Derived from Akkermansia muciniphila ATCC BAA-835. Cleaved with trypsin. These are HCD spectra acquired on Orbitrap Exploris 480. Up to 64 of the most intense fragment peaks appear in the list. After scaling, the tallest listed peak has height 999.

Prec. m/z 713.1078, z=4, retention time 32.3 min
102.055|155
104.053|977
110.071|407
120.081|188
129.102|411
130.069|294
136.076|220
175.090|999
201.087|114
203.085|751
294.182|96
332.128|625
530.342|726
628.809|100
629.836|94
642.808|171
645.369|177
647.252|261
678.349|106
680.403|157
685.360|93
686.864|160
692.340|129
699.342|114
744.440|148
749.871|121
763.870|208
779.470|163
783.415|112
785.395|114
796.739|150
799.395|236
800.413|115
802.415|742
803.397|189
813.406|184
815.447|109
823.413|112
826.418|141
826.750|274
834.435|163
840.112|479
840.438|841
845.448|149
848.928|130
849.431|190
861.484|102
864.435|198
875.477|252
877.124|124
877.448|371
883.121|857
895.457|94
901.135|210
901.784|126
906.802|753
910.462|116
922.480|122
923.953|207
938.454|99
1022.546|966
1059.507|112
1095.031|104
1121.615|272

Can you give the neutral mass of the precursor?
The calculation (m/z − 1.00728) × 4 returns 2848.402 Da.

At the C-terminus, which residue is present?
Residue: lysine (K).

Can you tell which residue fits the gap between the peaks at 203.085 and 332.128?
The gap is 129.043, which matches glutamate (E), residue mass 129.043.

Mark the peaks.
ion	m/z
Imm-E	102.055
Imm-M	104.053
Imm-H	110.071
Imm-F	120.081
y1-H2O	129.102
a2	175.090
int. AE	201.087
b2	203.085
b3	332.128
y4	530.342
y10 2+	629.836
y5	645.369
y11-NH3 2+	678.349
y11 2+	686.864
y6	744.440
y20 3+	783.415
y21 3+	802.415
y14 2+	823.413
y22 3+	840.112
y7	875.477
y23 3+	883.121
b24 3+	901.784
y24 3+	906.802
y16 2+	923.953
y8	1022.546
y9	1121.615

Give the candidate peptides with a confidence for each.
MAELGFRVVSNGTDNHVFMVDLRNK
Probability: 90%

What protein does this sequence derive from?
Serine hydroxymethyltransferase (glyA, B2UM06), residues 445 to 469.